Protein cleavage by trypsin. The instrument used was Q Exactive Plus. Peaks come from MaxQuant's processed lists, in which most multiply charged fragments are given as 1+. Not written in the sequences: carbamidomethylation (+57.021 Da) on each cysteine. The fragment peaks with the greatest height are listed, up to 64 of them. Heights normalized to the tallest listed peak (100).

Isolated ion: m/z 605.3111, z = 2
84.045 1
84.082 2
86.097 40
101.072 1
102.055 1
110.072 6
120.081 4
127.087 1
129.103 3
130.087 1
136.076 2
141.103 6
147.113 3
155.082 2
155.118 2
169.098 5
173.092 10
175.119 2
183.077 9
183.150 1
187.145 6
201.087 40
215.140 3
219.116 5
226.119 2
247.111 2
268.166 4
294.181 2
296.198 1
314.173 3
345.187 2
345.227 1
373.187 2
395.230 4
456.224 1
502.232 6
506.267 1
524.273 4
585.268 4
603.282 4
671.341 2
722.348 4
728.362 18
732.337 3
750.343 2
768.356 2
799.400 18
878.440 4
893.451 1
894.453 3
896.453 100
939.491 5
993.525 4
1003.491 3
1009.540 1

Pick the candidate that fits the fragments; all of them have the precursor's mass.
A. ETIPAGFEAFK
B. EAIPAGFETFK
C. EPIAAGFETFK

Candidate B: EAIPAGFETFK. Count of matched b and y ions: 2 for A, 11 for B and 7 for C.

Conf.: near certain
Peaks accounted for: immonium E-H2O (84.045) | immonium K-NH3 (84.082) | immonium L/I (86.097) | a1 (102.055) | immonium F (120.081) | y1-H2O (129.103) | y1-NH3 (130.087) | int(PA-CO) (141.103) | y1 (147.113) | int(PA) (169.098) | a2 (173.092) | b2-H2O (183.077) | b2 (201.087) | int(PAG) (226.119) | y2 (294.181) | b3 (314.173) | int(PAGF) (373.187) | y3 (395.230) | int(PAGFE) (502.232) | y4-H2O (506.267) | y4 (524.273) | int(PAGFET) (603.282) | y5 (671.341) | y6 (728.362) | y7 (799.400) | y8-H2O (878.440) | y8 (896.453) | y9 (1009.540)